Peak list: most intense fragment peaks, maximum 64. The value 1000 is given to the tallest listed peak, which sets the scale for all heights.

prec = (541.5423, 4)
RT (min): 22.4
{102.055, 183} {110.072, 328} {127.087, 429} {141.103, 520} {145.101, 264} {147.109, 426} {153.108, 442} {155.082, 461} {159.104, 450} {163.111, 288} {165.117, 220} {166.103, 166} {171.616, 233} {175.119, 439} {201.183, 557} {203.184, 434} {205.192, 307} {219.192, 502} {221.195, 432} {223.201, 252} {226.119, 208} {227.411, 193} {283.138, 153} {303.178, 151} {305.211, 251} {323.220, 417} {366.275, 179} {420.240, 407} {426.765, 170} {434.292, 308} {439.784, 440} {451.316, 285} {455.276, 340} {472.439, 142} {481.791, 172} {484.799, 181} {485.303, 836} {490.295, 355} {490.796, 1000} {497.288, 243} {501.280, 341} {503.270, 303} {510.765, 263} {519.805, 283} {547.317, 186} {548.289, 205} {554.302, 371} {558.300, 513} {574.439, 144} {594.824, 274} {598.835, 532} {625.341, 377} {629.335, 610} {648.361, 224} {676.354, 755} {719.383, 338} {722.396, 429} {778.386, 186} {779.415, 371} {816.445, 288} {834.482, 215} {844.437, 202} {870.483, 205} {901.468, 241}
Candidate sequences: {"[+304.2054]-DK[+304.2054]GETGPSGPAGPTGAR": "99%"}
Molecular formula: C77[13C]14H151N27[15N]2O31; Monoisotopic mass: 2162.1541 Da; Error: -6.5 ppm; Share of listed intensity explained: 21%; Backbone bonds with an ion: 11 of 16; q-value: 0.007; Peptide ends: one end was not made by the enzyme
Interpreted peaks: 102.055 (Imm-E) | 175.119 (y1) | 303.178 (y3) | 305.211 (tag ion) | 420.240 (b1) | 426.765 (b2++) | 455.276 (b3++) | 501.280 (y5) | 519.805 (b4++) | 558.300 (y6) | 598.835 (b6++) | 629.335 (y7) | 719.383 (b9++)

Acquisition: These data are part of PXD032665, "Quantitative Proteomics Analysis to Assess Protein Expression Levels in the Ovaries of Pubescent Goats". Biological source: Capra hircus. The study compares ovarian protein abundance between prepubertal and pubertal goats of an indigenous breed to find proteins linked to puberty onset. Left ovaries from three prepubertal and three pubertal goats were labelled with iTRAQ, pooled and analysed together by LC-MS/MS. Sample conditions: strain: Anhui white goat; material: ovary; itraq mix: prepubertal and pubertal ovaries. The digest was prepared with trypsin. The mass spectrometer was Q Exactive HF.